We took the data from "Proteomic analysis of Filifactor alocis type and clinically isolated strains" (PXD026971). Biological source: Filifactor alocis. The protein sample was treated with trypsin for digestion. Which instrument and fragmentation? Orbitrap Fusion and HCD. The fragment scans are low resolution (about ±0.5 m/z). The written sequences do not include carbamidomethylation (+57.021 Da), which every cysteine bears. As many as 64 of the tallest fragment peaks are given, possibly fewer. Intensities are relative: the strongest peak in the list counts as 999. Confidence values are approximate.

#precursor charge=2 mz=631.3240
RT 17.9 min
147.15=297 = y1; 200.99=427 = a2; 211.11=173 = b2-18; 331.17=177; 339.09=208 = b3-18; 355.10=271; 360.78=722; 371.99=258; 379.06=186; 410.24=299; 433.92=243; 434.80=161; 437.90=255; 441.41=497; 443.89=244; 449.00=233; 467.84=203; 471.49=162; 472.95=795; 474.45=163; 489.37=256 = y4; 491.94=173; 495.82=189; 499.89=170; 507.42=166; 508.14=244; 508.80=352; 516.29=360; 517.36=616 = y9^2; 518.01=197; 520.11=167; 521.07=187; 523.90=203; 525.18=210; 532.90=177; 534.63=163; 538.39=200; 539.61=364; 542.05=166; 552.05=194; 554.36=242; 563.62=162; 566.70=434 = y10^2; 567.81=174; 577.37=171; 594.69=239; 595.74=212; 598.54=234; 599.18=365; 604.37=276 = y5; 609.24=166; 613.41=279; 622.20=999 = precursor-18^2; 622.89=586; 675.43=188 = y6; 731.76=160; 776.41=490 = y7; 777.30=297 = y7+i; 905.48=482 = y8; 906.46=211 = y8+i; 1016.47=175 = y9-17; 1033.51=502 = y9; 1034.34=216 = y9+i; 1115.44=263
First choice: EVQETADRVSK [99%]
Formula: C51H88N16O21
Mass error: +1.9 ppm
Intensity explained: 34%
Backbone bonds with an ion: 8 of 10
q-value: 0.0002
Measured neutral mass: 1260.633 Da
Order not fixed by the main ion series: R8-S10